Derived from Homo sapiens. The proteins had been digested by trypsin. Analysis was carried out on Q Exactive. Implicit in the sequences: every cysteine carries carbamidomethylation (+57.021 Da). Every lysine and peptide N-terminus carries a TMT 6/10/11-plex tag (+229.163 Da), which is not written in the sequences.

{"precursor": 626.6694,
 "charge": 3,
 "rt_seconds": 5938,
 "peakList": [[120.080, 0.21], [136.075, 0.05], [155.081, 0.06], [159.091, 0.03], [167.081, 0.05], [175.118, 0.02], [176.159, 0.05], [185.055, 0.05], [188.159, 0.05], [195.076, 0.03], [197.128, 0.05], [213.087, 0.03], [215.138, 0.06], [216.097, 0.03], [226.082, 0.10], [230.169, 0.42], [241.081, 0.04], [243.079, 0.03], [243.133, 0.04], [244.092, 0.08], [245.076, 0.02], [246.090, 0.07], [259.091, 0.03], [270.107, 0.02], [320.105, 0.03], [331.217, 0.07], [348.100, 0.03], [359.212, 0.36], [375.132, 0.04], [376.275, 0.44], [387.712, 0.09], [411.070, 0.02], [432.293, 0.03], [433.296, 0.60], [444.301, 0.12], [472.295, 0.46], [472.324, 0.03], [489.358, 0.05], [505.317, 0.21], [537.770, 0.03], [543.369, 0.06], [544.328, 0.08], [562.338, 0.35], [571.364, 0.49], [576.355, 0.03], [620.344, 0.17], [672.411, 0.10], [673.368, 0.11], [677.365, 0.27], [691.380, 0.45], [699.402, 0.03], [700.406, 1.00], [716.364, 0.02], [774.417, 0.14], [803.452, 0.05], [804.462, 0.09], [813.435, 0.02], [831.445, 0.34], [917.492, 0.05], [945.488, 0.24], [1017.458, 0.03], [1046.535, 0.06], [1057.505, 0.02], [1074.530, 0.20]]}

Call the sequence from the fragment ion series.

The neutral mass is 1876.986 Da for the 3+ precursor at m/z 626.6694.

y fragments, read from the C-terminus, starting with one water and one proton (19.018):
y1 376.275: +357.257 = K(+229.16)
y2 433.296: +57.021 = G
y3 562.338: +129.042 = E
y4 691.380: +129.042 = E
y5 804.462: +113.082 = L/I
Step from the final y ion to the whole peptide (MH+): 1073.53 = a gap, left open

b series | from N-terminus | start H+ (1.007):
b1 359.212: +358.205 = E with the terminal +229.16
b2 472.295: +113.083 = L/I
b3 571.364: +99.069 = V
b4 700.406: +129.042 = E
b5 831.445: +131.039 = M
b6 945.488: +114.043 = N
b7 1074.530: +129.042 = E

The match is the peptide EIVEMNEIEEGK. Its calculated mass is 1876.986 Da. The mass differences alone cannot distinguish L from I.

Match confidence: 99%
Identified fragments: y1 = 376.275, y2 = 433.296, y3 = 562.338, y4 = 691.380, y5 = 804.462, b1 = 359.212, b2 = 472.295, b3 = 571.364, b4 = 700.406, b5 = 831.445, b6 = 945.488, b7 = 1074.530, y3-H2O = 544.328, y4-H2O = 673.368, b5-H2O = 813.435, b7-NH3 = 1057.505, a1 = 331.217, a2 = 444.301, a3 = 543.369, a4 = 672.411, a5 = 803.452, a6 = 917.492, a7 = 1046.535, internal-EI-CO = 215.138, internal-NE-CO = 216.097, internal-NE-H2O = 226.082, internal-EE-H2O = 241.081, internal-EI = 243.133, internal-NE = 244.092, internal-MN = 246.090, internal-EE = 259.091, internal-EMN = 375.132, intact tag = 230.169